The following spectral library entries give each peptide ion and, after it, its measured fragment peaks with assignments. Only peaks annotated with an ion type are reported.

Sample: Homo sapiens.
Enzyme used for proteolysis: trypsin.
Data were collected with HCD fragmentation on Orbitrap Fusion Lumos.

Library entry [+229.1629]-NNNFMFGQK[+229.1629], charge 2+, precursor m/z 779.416
1214.607;999(y8)  1182.548;721(b8)  1100.566;827(y7)  1054.497;1263(b7)  997.477;2055(b6)  986.530;1580(y6)  969.474;1039(a6)  850.406;4006(b5)
839.461;2651(y5)  833.378;639(b5-NH3)  822.410;1256(a5)  770.900;6527(p-NH3^2)  719.365;3693(b4)  708.422;2956(y4)  691.371;2228(a4)  572.298;2892(b3)
561.355;3356(y3)  544.305;1294(a3)  504.334;936(y2)  458.255;1623(b2)  376.275;5768(y1)  376.159;652(internal NNF)  344.212;1784(b1)  316.218;520(a1)
230.169;10000(whole tag)  120.080;660(F immonium)
Conf.: 0.99

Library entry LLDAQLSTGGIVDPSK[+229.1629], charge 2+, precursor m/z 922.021
1302.739;602(y11)  1189.660;1672(y10)  1102.633;753(y9)  1001.580;1155(y8)  944.557;426(y7)  887.537;370(y6)  774.455;1293(y5)  675.388;1372(y4)
654.382;297(b6)  560.360;10000(y3)  542.351;165(y3-H2O)  541.296;591(b5)  463.310;459(y2)  428.213;762(internal LDAQ)  413.240;444(b4)  400.216;136(internal AQLS)
385.245;157(a4)  376.275;1417(y1)  342.202;1206(b3)  329.180;136(internal QLS)  315.130;737(internal DAQ)  313.187;224(internal AQL)  300.156;236(internal LDA)  242.150;173(internal QL)
230.170;1307(whole tag)  229.117;214(internal LD)  227.174;515(b2)  200.102;605(internal AQ)  199.180;691(a2)  187.071;320(internal DA)  159.076;227(internal TG)
Conf.: 0.99

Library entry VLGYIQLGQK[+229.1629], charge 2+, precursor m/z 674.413
1135.664;1493(y8)  915.582;3203(y6)  802.497;5298(y5)  785.472;3140(y5-NH3)  561.356;10000(y3)  504.335;1804(y2)  462.232;390(internal GYIQ)  447.261;688(internal LGYI)
433.245;1342(b4)  405.249;2273(a4)  376.276;5698(y1)  334.176;2219(internal LGY)  270.181;3281(b3)  242.150;1181(internal IQ)  230.170;3225(whole tag)  221.091;616(internal GY)
213.159;1888(b2)  193.097;992(internal GY-CO)  185.164;2120(a2)  171.112;581(internal LG)  136.075;2285(Y immonium)
Conf.: 0.99